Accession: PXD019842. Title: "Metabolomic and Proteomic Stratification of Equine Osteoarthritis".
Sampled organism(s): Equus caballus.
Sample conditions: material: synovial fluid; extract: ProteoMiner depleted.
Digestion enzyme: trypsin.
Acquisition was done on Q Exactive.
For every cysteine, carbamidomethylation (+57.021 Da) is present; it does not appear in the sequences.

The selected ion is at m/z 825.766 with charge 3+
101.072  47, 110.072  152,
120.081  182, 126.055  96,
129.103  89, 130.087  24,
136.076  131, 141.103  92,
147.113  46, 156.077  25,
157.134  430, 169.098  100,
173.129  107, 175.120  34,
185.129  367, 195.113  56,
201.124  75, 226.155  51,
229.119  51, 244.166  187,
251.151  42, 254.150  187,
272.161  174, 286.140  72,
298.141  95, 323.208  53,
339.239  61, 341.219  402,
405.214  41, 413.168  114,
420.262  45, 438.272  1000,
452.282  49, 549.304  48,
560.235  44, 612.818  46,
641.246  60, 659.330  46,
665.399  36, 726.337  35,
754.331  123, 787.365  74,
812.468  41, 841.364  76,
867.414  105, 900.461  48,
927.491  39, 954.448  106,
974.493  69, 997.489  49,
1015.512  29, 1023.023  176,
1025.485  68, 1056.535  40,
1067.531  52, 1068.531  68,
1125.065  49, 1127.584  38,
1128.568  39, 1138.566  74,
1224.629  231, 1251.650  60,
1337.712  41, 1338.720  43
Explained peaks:
Q immonium 101.072
H immonium 110.072
F immonium 120.081
y1-H2O 129.103
y1-NH3 130.087
int. PA-CO 141.103
y1 147.113
a2 157.134
int. PA 169.098
int. SL-CO 173.129
b2 185.129
int. PP 195.113
int. SL 201.124
y2-H2O 226.155
y2 244.166
int. HI 251.151
b3-H2O 254.150
b3 272.161
int. PAE 298.141
y3-H2O 323.208
y3 341.219
int. PAED 413.168
y4-H2O 420.262
y4 438.272
y5-NH3 549.304
int. PAEDF 560.235
y11 2+ 612.818
y6 665.399
y7 812.468
y8 927.491
a9 997.489
b9 1025.485
y9 1056.535
y10 1127.584
b10 1138.566
y11 1224.629
b11 1251.650
y12 1337.712
y12 isotope 1338.720
Interpretation: IASLTQNCHIIPAEDFVQPPPK
Estimated probability: 0.99
Formula: C111H175N29O33S
Theoretical neutral mass: 2474.2628 Da
Protein match: Thiol proteinase inhibitor (KNG1, A0A5F5PUE2)
Observed mass: 2474.276 Da